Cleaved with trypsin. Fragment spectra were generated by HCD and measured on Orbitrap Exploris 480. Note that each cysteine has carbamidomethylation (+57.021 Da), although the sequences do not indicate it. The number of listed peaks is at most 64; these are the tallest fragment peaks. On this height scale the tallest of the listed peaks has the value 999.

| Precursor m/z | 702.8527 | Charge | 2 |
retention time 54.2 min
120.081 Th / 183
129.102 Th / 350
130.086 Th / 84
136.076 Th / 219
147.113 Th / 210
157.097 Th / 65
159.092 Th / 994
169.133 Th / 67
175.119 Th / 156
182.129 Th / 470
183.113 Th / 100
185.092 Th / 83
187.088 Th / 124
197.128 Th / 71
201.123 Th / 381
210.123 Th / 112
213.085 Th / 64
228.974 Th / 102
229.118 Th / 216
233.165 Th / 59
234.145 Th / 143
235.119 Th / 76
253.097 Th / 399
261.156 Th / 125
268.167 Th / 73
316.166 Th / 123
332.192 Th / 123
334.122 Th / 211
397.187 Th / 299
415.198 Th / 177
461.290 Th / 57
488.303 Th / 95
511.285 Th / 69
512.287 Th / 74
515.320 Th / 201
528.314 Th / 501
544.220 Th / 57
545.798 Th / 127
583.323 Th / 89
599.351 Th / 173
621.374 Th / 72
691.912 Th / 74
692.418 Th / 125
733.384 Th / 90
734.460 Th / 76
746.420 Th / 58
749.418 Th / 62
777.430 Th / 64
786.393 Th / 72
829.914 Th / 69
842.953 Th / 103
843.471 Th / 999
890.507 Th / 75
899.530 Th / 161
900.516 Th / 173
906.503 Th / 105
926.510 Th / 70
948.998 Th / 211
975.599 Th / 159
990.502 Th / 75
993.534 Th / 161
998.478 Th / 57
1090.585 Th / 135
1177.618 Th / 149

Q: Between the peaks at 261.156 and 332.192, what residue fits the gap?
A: Spacing 71.036 -> alanine (A), residue mass 71.037.

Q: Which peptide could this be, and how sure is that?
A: {"EVWM(ox)PFAPVANK": "99%"}

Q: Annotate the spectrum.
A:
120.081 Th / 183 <immonium F>
129.102 Th / 350 <y1-18>
130.086 Th / 84 <y1-17>
136.076 Th / 219 <?>
147.113 Th / 210 <y1>
157.097 Th / 65 <?>
159.092 Th / 994 <immonium W>
169.133 Th / 67 <internal PV-28>
175.119 Th / 156 <?>
182.129 Th / 470 <?>
183.113 Th / 100 <?>
185.092 Th / 83 <?>
187.088 Th / 124 <?>
197.128 Th / 71 <internal PV>
201.123 Th / 381 <a2>
210.123 Th / 112 <?>
213.085 Th / 64 <?>
228.974 Th / 102 <?>
229.118 Th / 216 <b2>
233.165 Th / 59 <?>
234.145 Th / 143 <?>
235.119 Th / 76 <?>
253.097 Th / 399 <?>
261.156 Th / 125 <y2>
268.167 Th / 73 <internal APV>
316.166 Th / 123 <internal PFA>
332.192 Th / 123 <y3>
334.122 Th / 211 <internal WM(ox)>
397.187 Th / 299 <b3-18>
415.198 Th / 177 <b3>
461.290 Th / 57 <?>
488.303 Th / 95 <?>
511.285 Th / 69 <y5-17>
512.287 Th / 74 <internal PFAPV>
515.320 Th / 201 <?>
528.314 Th / 501 <y5>
544.220 Th / 57 <b4-18>
545.798 Th / 127 <?>
583.323 Th / 89 <internal PFAPVA>
599.351 Th / 173 <y6>
621.374 Th / 72 <?>
691.912 Th / 74 <?>
692.418 Th / 125 <?>
733.384 Th / 90 <?>
734.460 Th / 76 <?>
746.420 Th / 58 <y7>
749.418 Th / 62 <?>
777.430 Th / 64 <?>
786.393 Th / 72 <?>
829.914 Th / 69 <?>
842.953 Th / 103 <?>
843.471 Th / 999 <y8>
890.507 Th / 75 <?>
899.530 Th / 161 <?>
900.516 Th / 173 <?>
906.503 Th / 105 <?>
926.510 Th / 70 <y9-64>
948.998 Th / 211 <?>
975.599 Th / 159 <?>
990.502 Th / 75 <y9>
993.534 Th / 161 <?>
998.478 Th / 57 <?>
1090.585 Th / 135 <?>
1177.618 Th / 149 <?>

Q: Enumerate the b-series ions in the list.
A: b2 and b3.

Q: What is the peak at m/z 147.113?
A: The peak at m/z 147.113 comes from y1, that is, the last residue (K), charge 1+.

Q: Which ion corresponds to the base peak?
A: The ion observed at m/z 843.471 is y8. It represents the last 8 residues (PFAPVANK), charge 1+.